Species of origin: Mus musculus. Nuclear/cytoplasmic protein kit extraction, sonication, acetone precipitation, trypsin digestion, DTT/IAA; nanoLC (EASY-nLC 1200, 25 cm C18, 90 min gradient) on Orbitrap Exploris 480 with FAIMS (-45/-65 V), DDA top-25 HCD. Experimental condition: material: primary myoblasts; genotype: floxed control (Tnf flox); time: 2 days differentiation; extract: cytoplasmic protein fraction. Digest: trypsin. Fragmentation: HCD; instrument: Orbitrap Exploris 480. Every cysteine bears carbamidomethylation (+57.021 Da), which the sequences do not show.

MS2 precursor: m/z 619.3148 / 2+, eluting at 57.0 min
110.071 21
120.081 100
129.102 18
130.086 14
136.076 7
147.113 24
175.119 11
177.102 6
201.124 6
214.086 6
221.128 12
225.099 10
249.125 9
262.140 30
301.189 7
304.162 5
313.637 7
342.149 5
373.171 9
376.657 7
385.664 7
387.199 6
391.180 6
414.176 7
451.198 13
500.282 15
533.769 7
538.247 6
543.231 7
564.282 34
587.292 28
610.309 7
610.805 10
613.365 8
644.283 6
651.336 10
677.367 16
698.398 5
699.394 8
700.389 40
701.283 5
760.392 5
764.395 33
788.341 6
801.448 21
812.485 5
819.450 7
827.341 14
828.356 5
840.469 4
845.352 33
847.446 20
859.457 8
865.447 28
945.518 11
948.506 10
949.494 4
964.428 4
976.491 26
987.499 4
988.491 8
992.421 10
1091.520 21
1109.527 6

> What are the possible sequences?
RAPFDLFEN[+0.9840]K
Confidence in the match: 99%

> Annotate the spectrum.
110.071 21 ?
120.081 100 immonium F
129.102 18 y1-H2O
130.086 14 y1-NH3
136.076 7 ?
147.113 24 y1
175.119 11 ?
177.102 6 ?
201.124 6 ?
214.086 6 ?
221.128 12 ?
225.099 10 ?
249.125 9 ?
262.140 30 y2
301.189 7 ?
304.162 5 ?
313.637 7 ?
342.149 5 ?
373.171 9 y3-H2O
376.657 7 ?
385.664 7 ?
387.199 6 ?
391.180 6 y3
414.176 7 ?
451.198 13 ?
500.282 15 ?
533.769 7 ?
538.247 6 y4
543.231 7 ?
564.282 34 ?
587.292 28 b5
610.309 7 prec-H2O^2+
610.805 10 prec-NH3^2+
613.365 8 ?
644.283 6 ?
651.336 10 y5
677.367 16 ?
698.398 5 ?
699.394 8 ?
700.389 40 ?
701.283 5 ?
760.392 5 ?
764.395 33 ?
788.341 6 ?
801.448 21 ?
812.485 5 ?
819.450 7 a7
827.341 14 ?
828.356 5 ?
840.469 4 ?
845.352 33 ?
847.446 20 b7
859.457 8 ?
865.447 28 ?
945.518 11 ?
948.506 10 ?
949.494 4 ?
964.428 4 ?
976.491 26 b8
987.499 4 ?
988.491 8 ?
992.421 10 ?
1091.520 21 b9
1109.527 6 ?

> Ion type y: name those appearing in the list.
y1, y2, y3, y4 and y5.

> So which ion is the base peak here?
For m/z 120.081, the assignment is immonium F: the immonium ion of phenylalanine.

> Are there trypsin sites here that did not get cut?
The missed-cleavage count is 1, with no cut after R1.

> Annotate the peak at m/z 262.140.
The peak at m/z 262.140 is the ion y2, which here means the last 2 residues (NK), charge 1+.